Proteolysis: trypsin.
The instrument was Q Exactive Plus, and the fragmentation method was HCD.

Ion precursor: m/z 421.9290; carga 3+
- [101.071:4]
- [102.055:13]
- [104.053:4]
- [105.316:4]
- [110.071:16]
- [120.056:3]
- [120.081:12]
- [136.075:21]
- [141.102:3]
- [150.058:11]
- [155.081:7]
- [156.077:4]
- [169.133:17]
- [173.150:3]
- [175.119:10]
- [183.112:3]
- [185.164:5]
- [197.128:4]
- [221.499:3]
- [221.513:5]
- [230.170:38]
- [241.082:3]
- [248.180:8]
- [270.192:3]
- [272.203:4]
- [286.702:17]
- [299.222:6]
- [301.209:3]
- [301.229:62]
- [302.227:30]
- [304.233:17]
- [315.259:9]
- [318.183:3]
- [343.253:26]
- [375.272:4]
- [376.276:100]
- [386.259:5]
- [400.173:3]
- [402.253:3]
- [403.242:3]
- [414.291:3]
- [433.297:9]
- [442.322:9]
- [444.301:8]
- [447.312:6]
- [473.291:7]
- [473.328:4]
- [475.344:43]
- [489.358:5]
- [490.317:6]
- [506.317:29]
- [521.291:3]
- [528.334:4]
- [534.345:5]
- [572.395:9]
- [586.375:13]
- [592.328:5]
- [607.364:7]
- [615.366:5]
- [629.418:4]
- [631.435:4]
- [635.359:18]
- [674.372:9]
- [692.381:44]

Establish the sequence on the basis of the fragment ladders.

Since the precursor at m/z 421.9290 has charge 3+, its neutral mass is 1262.765 Da.

The y ions, taken from the C-terminus, build up from water plus a proton (19.018):
y1 376.276: +357.258 = K(+229.16)
y2 475.344: +99.068 = V
y3 572.395: +97.051 = P
y4 629.418: +57.023 = G
From the last y ion up to MH+: 634.35 = a gap (residues unknown)

For the b series, read from the N-terminus and start from a proton (1.007):
b1 343.253: +342.246 = L/I with the terminal +229.16
b2 506.317: +163.064 = Y
b3 635.359: +129.042 = E
b4 692.381: +57.022 = G
Remaining mass between the last b ion and MH+ - H2O: 553.38 = a gap (residues unknown)

The matched peptide is (tmt)-IYEGPVK(tmt), calculated mass 1262.764 Da. The mass differences alone cannot distinguish L from I.

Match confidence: 99%
Peak assignments: 102.055 (E immonium), 136.075 (Y immonium), 155.081 (int. GP), 169.133 (int. PV-CO), 197.128 (int. PV), 230.170 (cleaved tag), 286.702 (y3(2+)), 315.259 (a1), 343.253 (b1), 376.276 (y1), 475.344 (y2), 506.317 (b2), 572.395 (y3), 607.364 (a3), 629.418 (y4), 635.359 (b3), 674.372 (b4-H2O), 692.381 (b4)